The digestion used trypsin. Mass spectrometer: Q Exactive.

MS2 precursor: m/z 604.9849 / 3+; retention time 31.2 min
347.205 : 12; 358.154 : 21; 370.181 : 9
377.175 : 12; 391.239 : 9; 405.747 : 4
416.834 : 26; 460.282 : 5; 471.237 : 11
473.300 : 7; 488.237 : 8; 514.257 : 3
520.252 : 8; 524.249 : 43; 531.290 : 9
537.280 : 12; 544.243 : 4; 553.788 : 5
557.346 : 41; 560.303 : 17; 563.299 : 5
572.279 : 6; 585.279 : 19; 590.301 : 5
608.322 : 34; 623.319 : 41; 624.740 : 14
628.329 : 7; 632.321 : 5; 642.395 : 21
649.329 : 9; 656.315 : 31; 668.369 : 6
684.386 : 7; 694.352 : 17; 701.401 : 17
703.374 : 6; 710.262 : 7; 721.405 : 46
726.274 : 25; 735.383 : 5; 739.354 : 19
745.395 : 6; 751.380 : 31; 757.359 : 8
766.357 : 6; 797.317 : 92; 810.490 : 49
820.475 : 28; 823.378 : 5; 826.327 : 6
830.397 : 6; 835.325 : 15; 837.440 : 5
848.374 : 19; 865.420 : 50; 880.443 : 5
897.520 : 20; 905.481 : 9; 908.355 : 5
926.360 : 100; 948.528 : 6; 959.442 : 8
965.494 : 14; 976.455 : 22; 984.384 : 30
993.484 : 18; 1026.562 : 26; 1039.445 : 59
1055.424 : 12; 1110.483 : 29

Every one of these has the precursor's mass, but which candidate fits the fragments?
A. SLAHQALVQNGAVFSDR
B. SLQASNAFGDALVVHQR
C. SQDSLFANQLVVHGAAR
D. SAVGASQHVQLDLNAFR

A: SLAHQALVQNGAVFSDR.

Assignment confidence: 0.99
Marked peaks: y3 (377.175) | y4 (524.249) | y5 (623.319) | y6 (694.352) | y7 (751.380) | y8 (865.420) | y9 (993.484) | b5 (537.280) | b6 (608.322) | b7 (721.405) | b8 (820.475) | b9 (948.528) | b11++ (560.303) | y9-NH3 (976.455) | y9-H2O++ (488.237) | b5-NH3 (520.252) | b6-H2O (590.301)